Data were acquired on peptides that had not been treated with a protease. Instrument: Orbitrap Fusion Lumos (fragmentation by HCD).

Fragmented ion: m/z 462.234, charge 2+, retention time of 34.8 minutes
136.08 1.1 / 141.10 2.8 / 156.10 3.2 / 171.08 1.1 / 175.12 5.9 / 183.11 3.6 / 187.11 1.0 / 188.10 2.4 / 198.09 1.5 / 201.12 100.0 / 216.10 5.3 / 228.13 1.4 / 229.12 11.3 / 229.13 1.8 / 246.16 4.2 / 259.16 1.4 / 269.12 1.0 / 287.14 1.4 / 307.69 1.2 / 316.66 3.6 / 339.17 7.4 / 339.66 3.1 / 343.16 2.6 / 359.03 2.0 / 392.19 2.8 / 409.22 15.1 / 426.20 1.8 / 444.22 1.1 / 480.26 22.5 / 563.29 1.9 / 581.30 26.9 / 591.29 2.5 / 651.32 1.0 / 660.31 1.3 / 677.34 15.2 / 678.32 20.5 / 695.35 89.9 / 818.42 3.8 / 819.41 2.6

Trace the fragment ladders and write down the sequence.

The uncharged mass of the precursor at m/z 462.234 (2+) is 922.453 Da.

Start at 19.018 (water plus a proton) and follow the y series from the C-terminus:
y1 175.12: +156.10 = R
y2 246.16: +71.04 = A
y3 409.22: +163.06 = Y
y4 480.26: +71.04 = A
y5 581.30: +101.04 = T
y6 695.35: +114.05 = N
From the last y ion to the whole peptide (MH+): 228.11 = tentatively D + L/I, or E + V, or M + P, order unknown

In the b series, reading runs from the N-terminus and begins at a proton (1.007):
b2 229.12: +228.11 = tentatively D + L/I, or E + V, or M + P, order unknown
b3 343.16: +114.04 = N

That gives [228.11 Da]NTAYAR; these steps do not settle the rest.

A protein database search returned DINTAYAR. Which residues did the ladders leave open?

DI weighs 228.111, for the gap of 228.11.
Its calculated mass is 922.451 Da, and the precursor gives 922.453.

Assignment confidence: firm
Matched peaks: 175.12: y1+, 246.16: y2+, 409.22: y3+, 480.26: y4+, 581.30: y5+, 695.35: y6+, 229.12: b2+, 343.16: b3+, 229.13: y2-NH3+, 392.19: y3-NH3+, 563.29: y5-H2O+, 677.34: y6-H2O+, 339.17: y6-H2O++, 339.66: y6-NH3++, 426.20: b4-H2O+, 201.12: a2+, 188.10: internal NT-CO, 198.09: internal NT-H2O, 216.10: internal NT, 228.13: internal IN, 269.12: internal NTA-H2O, 287.14: internal NTA, 136.08: Y immonium